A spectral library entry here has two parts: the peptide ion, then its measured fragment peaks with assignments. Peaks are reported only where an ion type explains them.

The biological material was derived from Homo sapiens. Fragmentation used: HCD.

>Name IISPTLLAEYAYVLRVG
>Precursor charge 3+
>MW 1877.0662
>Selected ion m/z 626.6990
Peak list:
185.09	2 internal-SP
199.18	38 a2
201.12	2 internal-IS
227.17	14 b2
294.18	2 internal-PTL-H2O
312.19	2 internal-PTL
314.21	4 b3
470.77	2 y8 2+
522.30	4 y14 3+
522.63	5 y14 3+ 13C
535.29	2 y9 2+
570.81	8 y10 2+
683.89	8 y12 2+
734.42	8 y13 2+
734.92	9 y13 2+ 13C
774.43	2 y14-NH3 2+
782.94	34 y14 2+
817.45	3 y15-H2O 2+
817.95	5 y15-NH3 2+
826.46	100 y15 2+
883.00	11 y16 2+
1052.55	2 y9-NH3
1123.58	3 y10-NH3
Assignment confidence: 90%

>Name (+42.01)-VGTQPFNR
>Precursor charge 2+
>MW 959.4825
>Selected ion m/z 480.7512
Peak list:
171.11	8 a2
175.12	12 y1
199.11	14 b2
289.16	4 y2
300.16	7 b3
384.19	7 internal-GTQP
428.22	13 b4
516.26	4 y4-NH3
533.29	100 y4
661.35	19 y5
762.40	20 y6
819.42	73 y7
Assignment confidence: 99%

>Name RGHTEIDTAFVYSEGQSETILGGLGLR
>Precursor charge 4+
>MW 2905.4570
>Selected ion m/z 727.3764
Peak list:
120.08	41 immonium F
136.08	31 immonium Y
175.12	10 y1
217.08	8 internal-DT
345.23	13 y3
405.20	8 b7 2+
446.72	23 b8-H2O 2+
455.72	16 b8 2+
482.24	25 b9-H2O 2+
491.24	36 b9 2+
515.33	21 y5
564.78	31 b10 2+
572.35	100 y6
614.31	22 b11 2+
685.44	65 y7
798.52	14 y8
981.48	30 b9
1028.61	18 y10
1045.97	10 b19-H2O 2+
1115.65	13 y11
1128.55	27 b10
1227.62	20 b11
Assignment confidence: 99%

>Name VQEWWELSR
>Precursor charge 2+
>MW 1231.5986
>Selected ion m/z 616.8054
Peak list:
158.09	4 y1-NH3
159.09	29 immonium W
175.12	18 y1
211.11	47 b2-NH3
228.13	59 b2
240.10	12 internal-QE-H2O
245.13	9 y2-NH3
258.11	15 internal-QE
262.15	22 y2
316.13	15 internal-EW
340.15	7 b3-NH3
357.18	18 b3
375.23	35 y3
486.27	8 y4-H2O
487.26	11 y4-NH3
504.28	37 y4
558.26	15 y8-H2O 2+
690.36	67 y5
876.43	76 y6
987.46	18 y7-H2O
1005.48	100 y7
Assignment confidence: 99%